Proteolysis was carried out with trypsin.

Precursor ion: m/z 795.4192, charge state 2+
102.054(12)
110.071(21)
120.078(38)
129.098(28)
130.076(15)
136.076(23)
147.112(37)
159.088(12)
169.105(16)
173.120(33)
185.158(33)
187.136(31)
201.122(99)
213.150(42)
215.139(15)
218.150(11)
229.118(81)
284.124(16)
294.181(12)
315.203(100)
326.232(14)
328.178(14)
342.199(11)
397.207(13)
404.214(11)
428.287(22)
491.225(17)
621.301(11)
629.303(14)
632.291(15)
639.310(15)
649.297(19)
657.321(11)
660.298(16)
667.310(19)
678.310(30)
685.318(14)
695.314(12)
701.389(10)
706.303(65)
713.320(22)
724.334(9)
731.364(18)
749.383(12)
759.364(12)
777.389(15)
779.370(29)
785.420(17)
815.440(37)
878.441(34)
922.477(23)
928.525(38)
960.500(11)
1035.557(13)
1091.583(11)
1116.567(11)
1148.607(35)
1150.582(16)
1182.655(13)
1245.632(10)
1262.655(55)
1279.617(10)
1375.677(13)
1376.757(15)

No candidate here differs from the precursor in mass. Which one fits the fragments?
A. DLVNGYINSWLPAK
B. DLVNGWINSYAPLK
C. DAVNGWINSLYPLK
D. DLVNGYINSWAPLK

Selected: A, DLVNGYINSWLPAK. Tally of matched b and y ions: 11 for A, 7 for B, 1 for C and 9 for D.

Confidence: high, 99%
Peak assignments:
- imm(Y), 136.076
- y1+, 147.112
- a2+, 201.122
- y2+, 218.150
- b2+, 229.118
- y3+, 315.203
- y4+, 428.287
- y6+, 701.389
- y7+, 815.440
- y8+, 928.525
- y9+, 1091.583
- y10+, 1148.607
- y11-NH3+, 1245.632
- y11+, 1262.655